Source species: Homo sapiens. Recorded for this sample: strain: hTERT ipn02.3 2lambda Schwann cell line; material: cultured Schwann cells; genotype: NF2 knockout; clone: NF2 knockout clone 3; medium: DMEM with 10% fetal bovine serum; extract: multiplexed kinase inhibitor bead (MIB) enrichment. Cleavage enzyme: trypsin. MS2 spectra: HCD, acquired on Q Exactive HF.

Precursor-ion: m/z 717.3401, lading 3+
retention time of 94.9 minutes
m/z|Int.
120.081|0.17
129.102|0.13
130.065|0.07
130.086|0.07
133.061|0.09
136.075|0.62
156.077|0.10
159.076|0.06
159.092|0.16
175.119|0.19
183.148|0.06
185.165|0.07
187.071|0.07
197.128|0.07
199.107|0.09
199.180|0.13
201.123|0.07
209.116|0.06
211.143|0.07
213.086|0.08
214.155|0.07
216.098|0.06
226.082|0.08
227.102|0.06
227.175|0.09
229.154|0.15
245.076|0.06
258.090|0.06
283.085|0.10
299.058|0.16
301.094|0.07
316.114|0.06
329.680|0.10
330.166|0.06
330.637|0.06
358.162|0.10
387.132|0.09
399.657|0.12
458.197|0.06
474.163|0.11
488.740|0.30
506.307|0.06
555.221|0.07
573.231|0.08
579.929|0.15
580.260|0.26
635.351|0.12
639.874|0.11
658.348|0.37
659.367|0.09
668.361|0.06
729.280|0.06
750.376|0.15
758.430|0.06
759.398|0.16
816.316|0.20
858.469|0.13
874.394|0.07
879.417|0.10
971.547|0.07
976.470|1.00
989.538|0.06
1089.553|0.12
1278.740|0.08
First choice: PC[+57.0215]ESVSSSVQLPEDELFAR
Confidence in the match: almost certain, 99%
Modified residues: carbamidomethylation on C2
Theoretical neutral mass: 2148.9997 Da
Error: -0.6 ppm
Intensity explained: 37%
Cleavages seen: 11 of 18
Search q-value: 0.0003
From protein: Ubiquitin carboxyl-terminal hydrolase 9X (USP9X, Q93008)
Protein positions: 192-210
Protein's organism: Homo sapiens
Explained peaks: 976.470 is y8 | 488.740 is y8++ | 816.316 is b8-H2O | 175.119 is y1 | 120.081 is immonium F | 750.376 is y6 | 1089.553 is y9 | 635.351 is y5 | 474.163 is b4 | 879.417 is y7 | 358.162 is int. DEL | 387.132 is b3 | 573.231 is b5 | 555.221 is b5-H2O | 506.307 is y4 | 258.090 is b2 | 729.280 is b7-H2O